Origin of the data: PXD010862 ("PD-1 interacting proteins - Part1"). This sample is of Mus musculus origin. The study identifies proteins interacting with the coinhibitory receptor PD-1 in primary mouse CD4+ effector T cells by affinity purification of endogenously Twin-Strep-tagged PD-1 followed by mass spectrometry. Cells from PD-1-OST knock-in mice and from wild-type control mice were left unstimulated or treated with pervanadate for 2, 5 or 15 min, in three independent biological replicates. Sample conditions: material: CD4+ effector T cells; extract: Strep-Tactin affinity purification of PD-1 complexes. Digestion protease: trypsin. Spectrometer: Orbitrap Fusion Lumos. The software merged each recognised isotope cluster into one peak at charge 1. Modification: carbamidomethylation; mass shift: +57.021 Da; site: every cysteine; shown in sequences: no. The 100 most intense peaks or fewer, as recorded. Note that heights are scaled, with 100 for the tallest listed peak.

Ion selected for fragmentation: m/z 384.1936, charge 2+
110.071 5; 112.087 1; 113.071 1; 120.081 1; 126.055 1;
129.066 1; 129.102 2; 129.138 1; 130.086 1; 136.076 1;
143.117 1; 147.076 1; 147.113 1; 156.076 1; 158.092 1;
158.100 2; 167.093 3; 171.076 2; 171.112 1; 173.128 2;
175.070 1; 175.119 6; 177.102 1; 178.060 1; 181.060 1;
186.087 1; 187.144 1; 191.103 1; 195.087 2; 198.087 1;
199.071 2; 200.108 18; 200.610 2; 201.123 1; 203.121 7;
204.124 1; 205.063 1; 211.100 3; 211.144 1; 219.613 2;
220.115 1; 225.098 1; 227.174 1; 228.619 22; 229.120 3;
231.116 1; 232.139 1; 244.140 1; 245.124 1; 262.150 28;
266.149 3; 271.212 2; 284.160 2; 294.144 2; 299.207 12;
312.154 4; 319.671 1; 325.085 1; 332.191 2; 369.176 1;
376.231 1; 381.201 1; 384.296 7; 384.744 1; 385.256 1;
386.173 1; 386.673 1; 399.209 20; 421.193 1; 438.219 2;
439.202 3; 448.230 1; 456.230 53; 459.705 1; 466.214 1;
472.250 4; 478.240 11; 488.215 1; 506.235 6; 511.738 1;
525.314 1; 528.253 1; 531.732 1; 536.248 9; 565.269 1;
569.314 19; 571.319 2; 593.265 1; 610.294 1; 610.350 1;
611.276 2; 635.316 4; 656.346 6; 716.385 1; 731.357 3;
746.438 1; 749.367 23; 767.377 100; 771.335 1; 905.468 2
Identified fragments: 175.12 (y1 +R), 262.15 (y2 +S), 399.21 (y3 +H), 456.23 (y4 +G), 228.62 (y4^2), 569.31 (y5 +L), 656.35 (y6 +S), 199.07 (b2 +Q[-17.0265]S), 312.15 (b3 +L), 369.18 (b4 +G), 506.24 (b5 +H), 593.27 (b6 +S), 158.09 (y1-NH3), 244.14 (y2-H2O), 245.12 (y2-NH3), 381.20 (y3-H2O), 438.22 (y4-H2O), 439.20 (y4-NH3), 219.61 (y4-H2O^2), 319.67 (y6-H2O^2), 181.06 (b2-H2O), 294.14 (b3-H2O), 171.08 (a2), 284.16 (a3), 478.24 (a5), 565.27 (a6), 767.38 (precursor), 143.12 (int LG-CO), 167.09 (int GH-CO), 171.11 (int LG), 173.13 (int SL-CO), 195.09 (int GH), 201.12 (int SL), 225.10 (int HS), 110.07 (immonium H), 112.09 (immonium R-NH3), 220.12 (y4-H2O^2 M+1), 229.12 (y4^2 M+1)
ID: Q[-17.0265]SLGHSR (90%)
Modified residues: ammonia loss on Q1
Mass error: +0.6 ppm
Bond coverage: 6 of 6
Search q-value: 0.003
Source protein: Hornerin (HRNR, Q86YZ3)
Taxon: Homo sapiens
Precursor neutral mass: 766.373 Da
Residues the ladder does not order: none